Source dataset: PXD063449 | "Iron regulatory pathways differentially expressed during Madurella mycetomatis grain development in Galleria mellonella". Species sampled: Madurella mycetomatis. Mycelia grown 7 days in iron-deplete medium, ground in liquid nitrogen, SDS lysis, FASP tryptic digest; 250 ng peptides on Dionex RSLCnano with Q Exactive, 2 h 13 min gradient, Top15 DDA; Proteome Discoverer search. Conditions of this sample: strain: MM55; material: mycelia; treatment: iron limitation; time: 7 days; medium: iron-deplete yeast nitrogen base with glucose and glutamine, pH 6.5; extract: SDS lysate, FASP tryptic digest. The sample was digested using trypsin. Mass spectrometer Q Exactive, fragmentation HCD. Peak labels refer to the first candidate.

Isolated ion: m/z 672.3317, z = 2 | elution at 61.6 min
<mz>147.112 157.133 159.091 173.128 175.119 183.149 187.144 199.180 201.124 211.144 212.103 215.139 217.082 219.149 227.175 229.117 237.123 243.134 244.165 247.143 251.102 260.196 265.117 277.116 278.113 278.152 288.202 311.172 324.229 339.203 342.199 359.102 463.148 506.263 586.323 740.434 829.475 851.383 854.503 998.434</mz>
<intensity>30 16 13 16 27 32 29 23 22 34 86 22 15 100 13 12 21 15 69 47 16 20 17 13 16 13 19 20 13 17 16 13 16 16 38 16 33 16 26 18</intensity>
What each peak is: 147.112 y1+; 260.196 y2+; 506.263 y4+; 851.383 y7+; 247.143 b2+; 219.149 a2+; 463.148 int SEMD
Likeliest peptide: FVVFESEMDLK
Chance of being right: 0.99
Mods: none | Calculated monoisotopic mass: 1342.6479 Da | Matched intensity: 24% | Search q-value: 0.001 | From protein: RING-type E3 ubiquitin transferase (MMYC01_208945, A0A175VTQ0) | Protein's organism: Madurella mycetomatis | Residues the ladder does not order: F1-V2, V3-F4, E5-E7, M8-D9